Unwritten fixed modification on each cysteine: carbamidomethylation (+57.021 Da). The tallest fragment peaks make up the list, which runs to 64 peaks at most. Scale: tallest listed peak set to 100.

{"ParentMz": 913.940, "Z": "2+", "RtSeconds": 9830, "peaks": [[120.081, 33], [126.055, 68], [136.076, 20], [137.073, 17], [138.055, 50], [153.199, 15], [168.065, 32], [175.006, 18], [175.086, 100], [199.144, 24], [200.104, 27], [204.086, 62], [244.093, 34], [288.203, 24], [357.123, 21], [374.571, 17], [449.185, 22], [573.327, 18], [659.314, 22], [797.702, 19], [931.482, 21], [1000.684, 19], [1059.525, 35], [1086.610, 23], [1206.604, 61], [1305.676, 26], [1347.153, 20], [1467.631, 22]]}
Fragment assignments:
288.20 → y2
931.48 → y9
1059.53 → y11
1206.60 → y12
1305.68 → y13
244.09 → b2
357.12 → b3-H2O
120.08 → Imm-F
Call: ENMFVFGATAEEVGGLR
Confidence in the match: high
PTMs: none | Calculated mass: 1825.8669 Da | Cleavages seen: 6 of 16 | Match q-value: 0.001 | From protein: Alpha-1,4 glucan phosphorylase (LOC112283731, A0A2K1KEE7) | Species: Physcomitrium patens | Order not fixed by the main ion series: E1-N2, M3-F4, G7-A8, T9-G15, L16-R17

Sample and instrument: Source organism: Physcomitrium patens. Sample details: material: protonema; treatment: low light; mixed genotypes: wild type background (plastid roGFP2 sensor line) and gr1 knockout. Digestion protease: trypsin. MS/MS on Q Exactive, fragmentation by HCD.